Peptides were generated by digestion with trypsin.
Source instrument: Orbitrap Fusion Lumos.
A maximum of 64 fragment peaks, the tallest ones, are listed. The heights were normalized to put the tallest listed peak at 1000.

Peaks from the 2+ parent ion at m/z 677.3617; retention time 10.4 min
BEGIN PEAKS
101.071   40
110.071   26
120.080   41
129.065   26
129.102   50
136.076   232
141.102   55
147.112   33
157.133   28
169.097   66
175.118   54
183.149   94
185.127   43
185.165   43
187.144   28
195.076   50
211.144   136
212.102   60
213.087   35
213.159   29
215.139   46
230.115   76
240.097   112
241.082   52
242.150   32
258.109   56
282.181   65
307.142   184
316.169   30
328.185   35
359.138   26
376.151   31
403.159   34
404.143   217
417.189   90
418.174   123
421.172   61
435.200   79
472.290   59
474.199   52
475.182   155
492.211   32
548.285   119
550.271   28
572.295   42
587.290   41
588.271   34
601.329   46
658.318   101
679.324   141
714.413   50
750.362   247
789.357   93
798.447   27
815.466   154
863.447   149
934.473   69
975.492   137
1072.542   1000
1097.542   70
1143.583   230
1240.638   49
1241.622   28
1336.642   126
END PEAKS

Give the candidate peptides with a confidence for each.
LPAPC[+57.0215]TLESPIR
Reliability: 99%
Alternatives: none

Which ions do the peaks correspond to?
[(175.118, "y1"), (183.149, "a2"), (211.144, "b2"), (282.181, "b3"), (359.138, "internal PC[+57.0215]T"), (472.290, "y4"), (572.295, "y10++"), (601.329, "y5"), (714.413, "y6"), (798.447, "y7-NH3"), (815.466, "y7"), (975.492, "y8"), (1072.542, "y9"), (1143.583, "y10"), (1240.638, "y11")]

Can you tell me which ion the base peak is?
m/z 1072.542 is y9: the last 9 residues (PCTLESPIR), charge 1+.

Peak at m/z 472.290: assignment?
The annotation at m/z 472.290 is y4, which stands for the last 4 residues (SPIR), charge 1+.

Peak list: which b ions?
b2 and b3.

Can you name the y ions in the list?
y1, y4, y5, y6, y7, y8, y9, y10 and y11.